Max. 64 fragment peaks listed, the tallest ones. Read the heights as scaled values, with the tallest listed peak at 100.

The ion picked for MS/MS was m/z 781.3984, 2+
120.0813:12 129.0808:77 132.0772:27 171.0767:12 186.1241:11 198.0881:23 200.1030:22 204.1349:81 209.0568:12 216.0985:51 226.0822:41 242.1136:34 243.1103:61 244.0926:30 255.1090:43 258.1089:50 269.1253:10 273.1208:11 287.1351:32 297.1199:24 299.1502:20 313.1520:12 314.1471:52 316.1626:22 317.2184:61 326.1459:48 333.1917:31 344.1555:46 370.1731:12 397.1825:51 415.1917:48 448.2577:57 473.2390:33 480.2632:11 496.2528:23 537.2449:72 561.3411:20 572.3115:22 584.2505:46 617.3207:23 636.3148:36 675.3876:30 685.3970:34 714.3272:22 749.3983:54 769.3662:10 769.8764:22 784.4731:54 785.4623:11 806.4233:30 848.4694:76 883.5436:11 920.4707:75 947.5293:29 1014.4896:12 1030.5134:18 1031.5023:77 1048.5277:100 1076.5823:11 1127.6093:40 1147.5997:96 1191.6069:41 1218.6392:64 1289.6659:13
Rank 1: GASGAAVQNMNLMLGK (prob. 0.99)
Mods: none
Matched intensity: 51%
Bonds covered: 12 of 15
Stretches of unproven order: G1-S3, G15-K16
Peak assignments: 204.1349: y2 | 317.2184: y3 | 448.2577: y4 | 561.3411: y5 | 675.3876: y6 | 806.4233: y7 | 920.4707: y8 | 1048.5277: y9 | 1147.5997: y10 | 1218.6392: y11 | 1289.6659: y12 | 216.0985: b3 | 273.1208: b4 | 344.1555: b5 | 415.1917: b6 | 186.1241: y2-H2O | 1031.5023: y9-NH3 | 198.0881: b3-H2O | 255.1090: b4-H2O | 326.1459: b5-H2O | 397.1825: b6-H2O | 496.2528: b7-H2O | 316.1626: a5 | 200.1030: int. GAA | 243.1103: int. QN | 287.1351: int. ASGA

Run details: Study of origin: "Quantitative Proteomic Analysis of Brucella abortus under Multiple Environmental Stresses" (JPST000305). Sample origin: Brucella abortus. The sample: strain: 104-M; material: cells. Proteins were cut into peptides with trypsin. Instrument: Q Exactive.